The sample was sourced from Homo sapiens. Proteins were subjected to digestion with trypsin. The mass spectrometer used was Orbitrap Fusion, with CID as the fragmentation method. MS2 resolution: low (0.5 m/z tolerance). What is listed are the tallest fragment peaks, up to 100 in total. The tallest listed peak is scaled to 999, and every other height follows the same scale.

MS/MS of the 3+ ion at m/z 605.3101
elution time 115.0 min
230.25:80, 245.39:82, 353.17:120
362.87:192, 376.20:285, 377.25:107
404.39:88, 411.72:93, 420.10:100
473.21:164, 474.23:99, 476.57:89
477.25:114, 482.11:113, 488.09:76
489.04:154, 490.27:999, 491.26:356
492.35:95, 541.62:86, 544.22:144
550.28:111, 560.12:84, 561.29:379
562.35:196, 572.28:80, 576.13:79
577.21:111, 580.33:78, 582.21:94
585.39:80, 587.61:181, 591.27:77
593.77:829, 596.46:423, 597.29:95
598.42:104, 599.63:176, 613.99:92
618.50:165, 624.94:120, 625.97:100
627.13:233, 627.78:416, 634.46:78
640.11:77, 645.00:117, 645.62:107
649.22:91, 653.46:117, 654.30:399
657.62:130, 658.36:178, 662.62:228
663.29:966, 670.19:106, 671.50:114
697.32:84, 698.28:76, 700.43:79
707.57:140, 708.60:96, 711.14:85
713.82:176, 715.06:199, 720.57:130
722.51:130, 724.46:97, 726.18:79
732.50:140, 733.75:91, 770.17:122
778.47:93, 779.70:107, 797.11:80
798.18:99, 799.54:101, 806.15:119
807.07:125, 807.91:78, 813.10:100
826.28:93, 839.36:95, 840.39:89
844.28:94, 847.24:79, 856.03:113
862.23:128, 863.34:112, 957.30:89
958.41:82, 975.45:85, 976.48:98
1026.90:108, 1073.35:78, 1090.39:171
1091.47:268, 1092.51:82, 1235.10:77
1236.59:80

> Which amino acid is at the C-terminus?
Lysine (K)

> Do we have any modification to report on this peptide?
Yes, the peptide bears a TMT 6/10/11-plex tag on K13.

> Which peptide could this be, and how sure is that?
#1 EQLENTFLDYANK(+229.16)	near certain, 99%

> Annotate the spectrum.
| m/z | ion |
|---|---|
| 376.20 | y1 |
| 473.21 | y2-NH3 |
| 477.25 | y6^2 |
| 488.09 | b8^2 |
| 490.27 | y2 |
| 491.26 | y2 M+1 |
| 544.22 | y3-NH3 |
| 550.28 | y7^2 |
| 561.29 | y3 |
| 627.78 | b10^2 |
| 654.30 | b11-H2O^2 or b11-NH3^2 |
| 663.29 | b11^2 |
| 722.51 | y10^2 |
| 724.46 | y4 |
| 839.36 | y5 |
| 844.28 | b7-H2O |
| 975.45 | b8 |
| 1073.35 | b9-NH3 |
| 1090.39 | b9 |

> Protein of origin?
Calcium homeostasis modulator protein 5 (CALHM5, Q8N5C1), residues 224 to 236.

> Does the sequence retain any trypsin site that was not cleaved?
There are none.